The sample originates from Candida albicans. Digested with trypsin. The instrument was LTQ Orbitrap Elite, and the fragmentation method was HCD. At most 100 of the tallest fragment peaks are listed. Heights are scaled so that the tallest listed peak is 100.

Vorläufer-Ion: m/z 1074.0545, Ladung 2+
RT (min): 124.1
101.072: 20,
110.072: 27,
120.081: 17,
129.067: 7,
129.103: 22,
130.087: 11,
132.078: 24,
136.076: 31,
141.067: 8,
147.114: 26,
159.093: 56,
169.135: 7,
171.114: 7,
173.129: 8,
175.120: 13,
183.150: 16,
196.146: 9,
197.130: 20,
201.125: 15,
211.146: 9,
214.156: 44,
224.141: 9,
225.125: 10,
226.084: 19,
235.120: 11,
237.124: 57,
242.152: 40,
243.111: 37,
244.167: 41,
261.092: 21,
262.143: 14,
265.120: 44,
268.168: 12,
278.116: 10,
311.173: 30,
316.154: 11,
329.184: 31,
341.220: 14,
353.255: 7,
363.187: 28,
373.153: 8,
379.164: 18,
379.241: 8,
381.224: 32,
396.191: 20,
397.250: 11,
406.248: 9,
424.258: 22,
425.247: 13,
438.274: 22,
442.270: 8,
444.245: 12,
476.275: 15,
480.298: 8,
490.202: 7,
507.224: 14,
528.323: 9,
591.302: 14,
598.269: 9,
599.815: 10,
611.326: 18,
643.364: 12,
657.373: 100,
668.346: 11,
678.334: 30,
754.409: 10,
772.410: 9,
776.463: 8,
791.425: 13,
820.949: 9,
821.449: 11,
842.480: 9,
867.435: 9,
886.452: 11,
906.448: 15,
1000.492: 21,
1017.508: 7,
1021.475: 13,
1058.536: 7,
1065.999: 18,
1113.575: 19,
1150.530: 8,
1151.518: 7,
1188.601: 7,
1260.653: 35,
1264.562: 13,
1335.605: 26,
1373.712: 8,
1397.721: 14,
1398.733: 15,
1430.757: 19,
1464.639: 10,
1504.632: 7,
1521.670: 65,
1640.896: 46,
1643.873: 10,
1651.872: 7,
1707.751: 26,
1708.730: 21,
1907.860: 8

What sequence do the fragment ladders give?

Taking the precursor at m/z 1074.0545 with its charge of 2+, we get a neutral mass of 2146.094 Da.

With water plus a proton (19.018) as the starting point, the y ladder from the C-terminus reads:
y1 147.114: +128.096 = K
y2 244.167: +97.053 = P
y3 381.224: +137.057 = H
y4 480.298: +99.074 = V
y5 643.364: +163.066 = Y
y6 772.410: +129.046 = E
y7 886.452: +114.042 = N
y8 1000.492: +114.040 = N
y9 1113.575: +113.083 = L/I
y10 1260.653: +147.078 = F
y12 1430.757: +170.104 = a gap consistent with A + V, or G + L/I
y14 1640.896: +210.139 = a gap consistent with L/I + P
Last y -> MH+ (whole peptide): 506.21 = a gap that this step does not resolve

b series, read from the N-terminus, beginning at a proton (1.007):
b2 265.120: +264.113 = a gap consistent with T + Y
b3 379.164: +114.044 = N
b4 507.224: +128.060 = Q

Result: [gap 264.113]NQ[gap 210.139][gap 170.104]FLNNEYVHPK, incomplete where a mass is shown. Any L could be I.

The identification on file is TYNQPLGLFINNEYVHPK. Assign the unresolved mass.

264.113: TY, 264.111 by calculation
210.139: PL, 210.137 by calculation
170.104: GL, 170.106 by calculation
Its calculated mass is 2146.085 Da, and the precursor gives 2146.094.

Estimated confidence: very high, 99%
Peaks accounted for:
147.114  y1
244.167  y2
381.224  y3
480.298  y4
643.364  y5
772.410  y6
886.452  y7
1000.492  y8
1113.575  y9
1260.653  y10
1430.757  y12
1640.896  y14
820.949  y14^2+
265.120  b2
379.164  b3
507.224  b4
129.103  y1-H2O
130.087  y1-NH3
490.202  b4-NH3
1017.508  b9-NH3
237.124  a2
268.168  int PLG
528.323  int PLGLF
101.072  imm Q
110.072  imm H
120.081  imm F
136.076  imm Y
821.449  y14^2+ 13C